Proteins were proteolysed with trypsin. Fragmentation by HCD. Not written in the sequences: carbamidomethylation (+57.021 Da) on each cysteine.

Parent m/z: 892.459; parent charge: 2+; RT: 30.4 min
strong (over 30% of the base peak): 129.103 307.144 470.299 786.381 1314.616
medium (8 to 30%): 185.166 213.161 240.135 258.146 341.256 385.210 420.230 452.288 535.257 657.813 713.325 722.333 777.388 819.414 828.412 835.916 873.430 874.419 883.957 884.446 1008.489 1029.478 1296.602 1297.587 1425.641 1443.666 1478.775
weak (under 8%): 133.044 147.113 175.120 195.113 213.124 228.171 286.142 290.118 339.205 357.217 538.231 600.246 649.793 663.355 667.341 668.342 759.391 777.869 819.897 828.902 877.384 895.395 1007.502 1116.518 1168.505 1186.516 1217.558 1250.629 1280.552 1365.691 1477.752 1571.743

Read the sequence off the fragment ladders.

Precursor m/z 892.459 at 2+ works out to 1782.903 Da neutral mass.

Take water plus a proton (19.018) as the start and read the y series from the C-terminus:
y1 147.113: +128.095 = K
y2 307.144: +160.031 = C(+57.02)
y3 420.230: +113.086 = L/I
y4 535.257: +115.027 = D
y5 663.355: +128.098 = K
y6 777.388: +114.033 = N
y8 1029.478: +252.090 = a gap, perhaps D + H
y9 1116.518: +87.040 = S
y10 1217.558: +101.040 = T
y11 1314.616: +97.058 = P
y12 1443.666: +129.050 = E
y13 1571.743: +128.077 = K
Remainder from the last y ion to MH+: 212.17 = a gap, perhaps L/I + V

b series, read from the N-terminus, beginning at a proton (1.007):
b2 213.161: +212.154 = a gap, perhaps L/I + V
b3 341.256: +128.095 = K
b4 470.299: +129.043 = E
b? 1477.752: +1007.453 = a gap, not read here
From: last b ion; to: whole peptide (MH+ - H2O); difference: 288.15 = a gap, not read here

These steps get as far as <gap 212.154>KEPTS<gap 252.090>NKDLCK, leaving the gaps open. Any L could be I.

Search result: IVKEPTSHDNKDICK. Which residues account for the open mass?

212.154 = IV (calculated 212.152)
252.090 = HD (calculated 252.086)
Its calculated mass is 1782.893 Da, and the precursor gives 1782.903.

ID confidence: almost certain
Peak assignments: y1-H2O = 129.103, y11 = 1314.616, b4 = 470.299, y2 = 307.144, y13^2+ = 786.381, y11^2+ = 657.813, a2 = 185.166, y7-H2O = 874.419, y6 = 777.388, y3 = 420.230, int. KE-H2O = 240.135, y12-H2O^2+ = 713.325, y11-NH3 = 1297.587, b4-H2O = 452.288, y4 = 535.257, y14^2+ = 835.916, y12 = 1443.666, y12^2+ = 722.333, y11-H2O = 1296.602, y8 = 1029.478, b2 = 213.161, b3 = 341.256, y12-H2O = 1425.641, b14^2+ = 819.414, int. KE = 258.146, y13-NH3^2+ = 777.869, y9 = 1116.518, b13 = 1477.752, int. VK = 228.171, y13 = 1571.743, y2-NH3 = 290.118, y10 = 1217.558, y1 = 147.113, y5 = 663.355, int. PTSHD = 538.231, int. PTS = 286.142, int. VKE = 357.217, y6-H2O = 759.391, Imm-C(cam) = 133.044, int. VKE-H2O = 339.205